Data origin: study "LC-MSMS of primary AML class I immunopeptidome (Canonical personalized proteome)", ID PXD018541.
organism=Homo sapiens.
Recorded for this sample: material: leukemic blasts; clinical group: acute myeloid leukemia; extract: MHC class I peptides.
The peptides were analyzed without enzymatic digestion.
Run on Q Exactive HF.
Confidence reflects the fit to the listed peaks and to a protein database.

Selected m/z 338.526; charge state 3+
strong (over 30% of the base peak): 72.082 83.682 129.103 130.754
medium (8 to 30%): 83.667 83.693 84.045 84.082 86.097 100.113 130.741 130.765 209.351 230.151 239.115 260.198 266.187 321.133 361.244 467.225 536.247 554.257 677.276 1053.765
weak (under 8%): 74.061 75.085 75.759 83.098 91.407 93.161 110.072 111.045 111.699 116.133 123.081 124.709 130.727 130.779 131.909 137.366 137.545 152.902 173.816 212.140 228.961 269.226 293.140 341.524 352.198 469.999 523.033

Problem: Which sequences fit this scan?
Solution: THLDSVTKI (very strong, 99%)

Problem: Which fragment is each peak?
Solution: 260.20 y2, 361.24 y3, 239.12 b2, 352.20 b3, 467.23 b4, 554.26 b5, 536.25 b5-H2O, 74.06 a1, 72.08 immonium V, 84.08 immonium K-NH3, 86.10 immonium L/I, 110.07 immonium H

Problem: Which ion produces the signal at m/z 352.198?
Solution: At m/z 352.198: b3, corresponding to the first 3 residues (THL), charge 1+.

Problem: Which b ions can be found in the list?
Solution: b2, b3, b4 and b5.

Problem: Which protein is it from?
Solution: Lys-63-specific deubiquitinase BRCC36 (BRCC3, P46736), residues 254 to 262.

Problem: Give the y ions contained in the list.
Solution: y2 and y3.